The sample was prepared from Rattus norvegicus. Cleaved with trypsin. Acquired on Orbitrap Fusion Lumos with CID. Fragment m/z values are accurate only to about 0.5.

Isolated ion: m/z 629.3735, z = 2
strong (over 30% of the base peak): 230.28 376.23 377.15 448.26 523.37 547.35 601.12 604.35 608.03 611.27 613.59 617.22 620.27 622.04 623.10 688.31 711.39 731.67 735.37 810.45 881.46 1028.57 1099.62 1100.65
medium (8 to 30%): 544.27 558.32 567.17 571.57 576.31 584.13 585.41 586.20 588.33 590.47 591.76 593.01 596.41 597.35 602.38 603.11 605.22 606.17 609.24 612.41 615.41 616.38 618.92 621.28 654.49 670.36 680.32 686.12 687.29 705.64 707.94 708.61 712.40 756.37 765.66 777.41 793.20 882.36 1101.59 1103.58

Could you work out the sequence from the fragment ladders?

The neutral mass of the precursor (m/z 629.3735, 2+) is 1256.732 Da.

Series: y; read from: C-terminus; start: water plus a proton (19.018):
y1 376.23: +357.21 = K(+229.16)
y2 523.37: +147.14 = F
y3 654.49: +131.12 = M
y4 711.39: +56.90 = G
y5 810.45: +99.06 = V
y6 881.46: +71.01 = A
Delta mass, final y ion to intact peptide (MH+): 376.28 = F with the terminal +229.16

Series: b; read from: N-terminus; start: a proton (1.007):
b2 448.26: +447.25 = tentatively A + F, or A + M(+15.99), or M + S, after taking off the terminal +229.16, order unknown
b3 547.35: +99.09 = V
b4 604.35: +57.00 = G
b5 735.37: +131.02 = M
What remains between the final b ion and the whole peptide (MH+, less water)? 504.36 = tentatively F + K(+229.16), or K(+229.16) + M(+15.99), order unknown

Result: (+229.16)-FAVGMFK(+229.16), 1256.736 Da (calculated).

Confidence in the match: high, 99%
Explained peaks: [(376.23, "y1"), (448.26, "b2"), (523.37, "y2"), (547.35, "b3"), (576.31, "a4"), (604.35, "b4"), (605.22, "b4 13C"), (620.27, "precursor-H2O(2+)"), (654.49, "y3"), (711.39, "y4"), (712.40, "y4 13C"), (735.37, "b5"), (810.45, "y5"), (881.46, "y6")]